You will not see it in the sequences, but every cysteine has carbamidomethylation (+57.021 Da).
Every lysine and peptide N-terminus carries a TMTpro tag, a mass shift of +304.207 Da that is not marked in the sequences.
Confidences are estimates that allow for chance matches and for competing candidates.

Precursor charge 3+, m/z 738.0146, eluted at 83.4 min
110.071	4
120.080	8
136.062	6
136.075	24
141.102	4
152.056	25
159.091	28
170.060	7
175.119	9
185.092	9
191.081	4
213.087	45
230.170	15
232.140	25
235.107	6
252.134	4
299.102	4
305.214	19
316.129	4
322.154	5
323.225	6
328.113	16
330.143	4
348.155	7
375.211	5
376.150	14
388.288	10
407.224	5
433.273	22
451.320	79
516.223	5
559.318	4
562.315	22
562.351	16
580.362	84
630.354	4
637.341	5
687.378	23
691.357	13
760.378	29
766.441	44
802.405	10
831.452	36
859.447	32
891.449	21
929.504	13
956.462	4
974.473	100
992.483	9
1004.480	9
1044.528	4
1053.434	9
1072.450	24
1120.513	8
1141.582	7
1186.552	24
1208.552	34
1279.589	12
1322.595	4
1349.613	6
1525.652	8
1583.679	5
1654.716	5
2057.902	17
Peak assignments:
175.119,y1
232.140,y2
305.214,intact tag
330.143,y3-NH3
559.318,y5
630.354,y6
687.378,y7
802.405,y8
891.449,b5
1004.480,y10
1208.552,b8
1279.589,b9
1525.652,b11
Best hit: RDAEDAMDAMDGAVLDGR [99%]
PTMs: only the fixed ones; Chemical formula: C82[13C]7H147N25[15N]2O34S2; Share of listed intensity explained: 17%; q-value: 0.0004; Protein match: Serine/arginine-rich splicing factor 2 (Srsf2, Q62093); Organism: Mus musculus; Measured neutral mass: 2211.022 Da

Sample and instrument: Species of origin: Mus musculus. Sample details: material: chondrocytes; extract: phosphopeptide enriched (Fe-NTA); fraction: 07. Peptides were produced with trypsin as the protease. The measurements were made on Orbitrap Fusion Lumos.